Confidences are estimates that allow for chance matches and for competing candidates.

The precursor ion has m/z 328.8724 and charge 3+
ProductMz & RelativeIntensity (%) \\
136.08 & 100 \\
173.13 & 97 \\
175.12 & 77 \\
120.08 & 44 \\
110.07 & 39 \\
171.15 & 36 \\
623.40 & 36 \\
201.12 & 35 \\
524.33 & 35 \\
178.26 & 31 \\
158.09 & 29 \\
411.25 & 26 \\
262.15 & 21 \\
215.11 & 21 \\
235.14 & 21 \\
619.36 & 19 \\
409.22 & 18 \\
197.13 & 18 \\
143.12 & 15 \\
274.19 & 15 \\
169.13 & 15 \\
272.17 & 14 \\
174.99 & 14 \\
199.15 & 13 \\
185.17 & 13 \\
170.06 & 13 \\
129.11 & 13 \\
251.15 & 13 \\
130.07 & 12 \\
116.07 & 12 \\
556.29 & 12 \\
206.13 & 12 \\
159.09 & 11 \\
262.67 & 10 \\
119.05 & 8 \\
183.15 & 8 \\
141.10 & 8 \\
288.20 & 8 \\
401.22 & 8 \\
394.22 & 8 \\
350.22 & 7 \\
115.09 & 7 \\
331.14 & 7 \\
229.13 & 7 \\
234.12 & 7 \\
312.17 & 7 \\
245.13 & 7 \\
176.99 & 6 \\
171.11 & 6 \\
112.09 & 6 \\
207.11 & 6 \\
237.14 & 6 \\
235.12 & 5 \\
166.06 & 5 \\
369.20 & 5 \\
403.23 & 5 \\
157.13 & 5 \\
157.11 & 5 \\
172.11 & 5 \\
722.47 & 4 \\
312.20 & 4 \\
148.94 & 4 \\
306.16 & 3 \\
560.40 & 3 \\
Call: YVVVIHVR (confidence 99%)
Error: +3.8 ppm; Cleavages seen: 6 of 7; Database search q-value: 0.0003; Protein match: Hypothetical conserved protein (RHE_PE00010, Q2K005); Taxon: Rhizobium etli
Interpreted peaks: 175.12 y1, 274.19 y2, 411.25 y3, 206.13 y3^2+, 524.33 y4, 262.67 y4^2+, 623.40 y5, 312.20 y5^2+, 722.47 y6, 157.11 y1-H2O, 158.09 y1-NH3, 394.22 y3-NH3, 235.14 a2, 350.22 internal-VIH, 110.07 Imm-H, 112.09 Imm-R-NH3, 136.08 Imm-Y

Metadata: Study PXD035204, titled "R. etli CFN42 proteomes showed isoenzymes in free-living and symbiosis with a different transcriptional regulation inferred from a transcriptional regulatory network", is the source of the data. The sample originates from Rhizobium etli CFN 42. The protein sample was treated with trypsin for digestion. Setup: LTQ, HCD.